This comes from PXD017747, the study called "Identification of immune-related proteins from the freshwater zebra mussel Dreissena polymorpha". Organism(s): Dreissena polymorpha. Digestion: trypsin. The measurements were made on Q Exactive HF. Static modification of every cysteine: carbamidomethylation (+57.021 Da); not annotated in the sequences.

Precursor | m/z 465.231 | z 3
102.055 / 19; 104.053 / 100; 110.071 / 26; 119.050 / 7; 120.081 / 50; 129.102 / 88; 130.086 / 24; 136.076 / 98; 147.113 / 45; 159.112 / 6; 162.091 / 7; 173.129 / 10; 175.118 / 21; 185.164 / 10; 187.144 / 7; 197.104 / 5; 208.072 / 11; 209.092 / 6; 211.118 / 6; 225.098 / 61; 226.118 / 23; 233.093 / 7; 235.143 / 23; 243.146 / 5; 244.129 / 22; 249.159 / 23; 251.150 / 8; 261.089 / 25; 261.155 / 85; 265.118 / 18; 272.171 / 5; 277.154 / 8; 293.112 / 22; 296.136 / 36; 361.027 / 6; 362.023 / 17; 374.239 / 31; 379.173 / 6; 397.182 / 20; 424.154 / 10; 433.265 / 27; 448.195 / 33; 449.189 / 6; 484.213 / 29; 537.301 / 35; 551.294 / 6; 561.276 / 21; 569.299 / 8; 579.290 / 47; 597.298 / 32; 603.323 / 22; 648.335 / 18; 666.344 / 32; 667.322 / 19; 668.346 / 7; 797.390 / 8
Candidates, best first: {"SHATSLMEYINK": 0.99}
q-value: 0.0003
Protein: Ferritin (DPMN_167929, A0A9D4IZ26)
Protein positions: 74-85
Species: Dreissena polymorpha
Measured neutral mass: 1392.671 Da
Order not fixed by the main ion series: S1-H2
Marked peaks:
102.055  imm(E)
104.053  imm(M)
110.071  imm(H)
129.102  y1-H2O
130.086  y1-NH3
136.076  imm(Y)
147.113  y1
197.104  a2
225.098  b2
233.093  internal-ME-CO
243.146  y2-H2O
244.129  y2-NH3
249.159  internal-YI-CO
261.089  internal-ME
261.155  y2
265.118  internal-EY-CO
277.154  internal-YI
293.112  internal-EY
296.136  b3
374.239  y3
379.173  b4-H2O
397.182  b4
424.154  internal-MEY
484.213  b5
537.301  y4
569.299  a6
579.290  b6-H2O
597.298  b6
648.335  y5-H2O
666.344  y5
797.390  y6